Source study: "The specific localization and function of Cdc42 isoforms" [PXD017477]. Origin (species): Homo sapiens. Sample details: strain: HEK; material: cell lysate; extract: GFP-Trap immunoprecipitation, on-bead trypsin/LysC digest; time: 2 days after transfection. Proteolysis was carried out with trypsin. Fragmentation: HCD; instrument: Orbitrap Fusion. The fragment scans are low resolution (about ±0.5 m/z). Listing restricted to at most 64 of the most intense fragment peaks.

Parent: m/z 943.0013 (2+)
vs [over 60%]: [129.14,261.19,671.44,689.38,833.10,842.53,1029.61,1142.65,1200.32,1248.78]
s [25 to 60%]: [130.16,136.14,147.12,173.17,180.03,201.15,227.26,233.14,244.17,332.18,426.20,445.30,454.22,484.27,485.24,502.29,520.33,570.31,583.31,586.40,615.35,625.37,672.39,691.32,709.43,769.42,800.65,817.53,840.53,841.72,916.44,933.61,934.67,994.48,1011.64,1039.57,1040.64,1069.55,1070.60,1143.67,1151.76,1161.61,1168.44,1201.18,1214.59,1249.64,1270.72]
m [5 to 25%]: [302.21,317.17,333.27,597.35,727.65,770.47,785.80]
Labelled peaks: y1+ (147.12), y2+ (261.19), y3+ (332.18), y4+ (445.30), y6+ (671.44), y9+ (1029.61), y10+ (1142.65), y11+ (1270.72), y14++ (785.80), b2+ (201.15), b5+ (502.29), b6+ (615.35), b11+ (1214.59), y1-H2O+ (129.14), y9-H2O+ (1011.64), b5-H2O+ (484.27), b6-H2O+ (597.35), a2+ (173.17), y6+ isotope (672.39), y10+ isotope (1143.67)
Ranked matches:
* SLDDALKLTEQPELANK | 99%
Calculated mass: 1883.9840 Da
Intensity explained: 35%
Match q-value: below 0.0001
Precursor neutral mass: 1883.988 Da